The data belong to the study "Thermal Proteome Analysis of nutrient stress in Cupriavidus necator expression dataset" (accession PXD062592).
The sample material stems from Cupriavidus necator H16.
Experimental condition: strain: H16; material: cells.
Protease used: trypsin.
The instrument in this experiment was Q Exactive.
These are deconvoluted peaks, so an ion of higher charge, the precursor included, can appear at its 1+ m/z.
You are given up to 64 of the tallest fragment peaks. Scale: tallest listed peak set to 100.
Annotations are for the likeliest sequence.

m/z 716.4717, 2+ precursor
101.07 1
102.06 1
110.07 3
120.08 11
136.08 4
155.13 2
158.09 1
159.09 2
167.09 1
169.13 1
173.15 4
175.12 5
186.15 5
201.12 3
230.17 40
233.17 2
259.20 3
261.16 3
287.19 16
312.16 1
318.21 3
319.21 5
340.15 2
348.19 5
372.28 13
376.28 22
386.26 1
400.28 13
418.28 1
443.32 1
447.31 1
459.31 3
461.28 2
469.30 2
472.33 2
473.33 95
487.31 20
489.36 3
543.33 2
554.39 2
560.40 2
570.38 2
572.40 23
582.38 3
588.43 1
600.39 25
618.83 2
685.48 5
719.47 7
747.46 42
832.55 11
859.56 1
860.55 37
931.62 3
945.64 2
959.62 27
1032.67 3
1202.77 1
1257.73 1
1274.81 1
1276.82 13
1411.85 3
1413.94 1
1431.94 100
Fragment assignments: 376.28: y1, 473.33: y2, 572.40: y3, 685.48: y4, 832.55: y5, 945.64: y6, 1032.67: y7, 287.19: b1, 400.28: b2, 487.31: b3, 600.39: b4, 747.46: b5, 860.55: b6, 959.62: b7, 554.39: y3-H2O, 469.30: b3-H2O, 582.38: b4-H2O, 259.20: a1, 372.28: a2, 459.31: a3, 719.47: a5, 931.62: a7, 1431.94: precursor, 201.12: internal-IS, 233.17: internal-LF-CO, 261.16: internal-LF, 348.19: internal-SLF, 461.28: internal-ISLF, 120.08: imm. F, 230.17: intact tag
Likeliest peptide: [TMT6plex]-GISLFIVPK[TMT6plex], 0.99
Modifications: a TMT 6/10/11-plex tag on the N-terminus and a TMT 6/10/11-plex tag on K9
Molecular formula: C64[13C]8H120N12[15N]2O15
Precursor mass error: +1.5 ppm
Explained intensity: 87%
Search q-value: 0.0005
Order not fixed by the main ion series: none